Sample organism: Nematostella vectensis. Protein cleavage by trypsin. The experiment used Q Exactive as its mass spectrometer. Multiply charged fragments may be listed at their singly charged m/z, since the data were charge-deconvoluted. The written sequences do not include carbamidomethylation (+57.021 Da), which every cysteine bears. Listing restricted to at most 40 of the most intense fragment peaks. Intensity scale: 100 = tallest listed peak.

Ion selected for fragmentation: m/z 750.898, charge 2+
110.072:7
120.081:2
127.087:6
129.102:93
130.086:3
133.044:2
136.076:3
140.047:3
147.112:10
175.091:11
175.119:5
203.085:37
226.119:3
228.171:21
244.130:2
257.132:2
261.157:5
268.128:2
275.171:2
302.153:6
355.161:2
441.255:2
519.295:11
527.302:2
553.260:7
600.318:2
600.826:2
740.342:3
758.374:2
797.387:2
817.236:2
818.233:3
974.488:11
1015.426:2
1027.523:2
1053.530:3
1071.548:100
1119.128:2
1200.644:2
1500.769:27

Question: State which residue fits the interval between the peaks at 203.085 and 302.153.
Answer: The gap amounts to 99.068; the matching residue is valine (V) at residue mass 99.068.

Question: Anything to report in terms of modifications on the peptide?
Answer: No modification to report.

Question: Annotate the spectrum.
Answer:
mz,ion
147.112,y1
275.171,y2
519.295,y4
974.488,y8
1071.548,y9
600.318,y10++
203.085,b2
302.153,b3
527.302,b5
129.102,y1-H2O
130.086,y1-NH3
1053.530,y9-H2O
175.091,a2
228.171,internal VK
355.161,internal PEQ
553.260,internal PPEQT
120.081,F immonium

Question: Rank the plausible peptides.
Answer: AMVKPPEQTPFQK, confident, 99%

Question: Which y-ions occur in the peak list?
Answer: y1, y2, y4, y8, y9 and y10.

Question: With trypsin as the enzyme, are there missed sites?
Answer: No.

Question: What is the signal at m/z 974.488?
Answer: mz=974.488; ion=y8; description=the last 8 residues (PEQTPFQK), charge 1+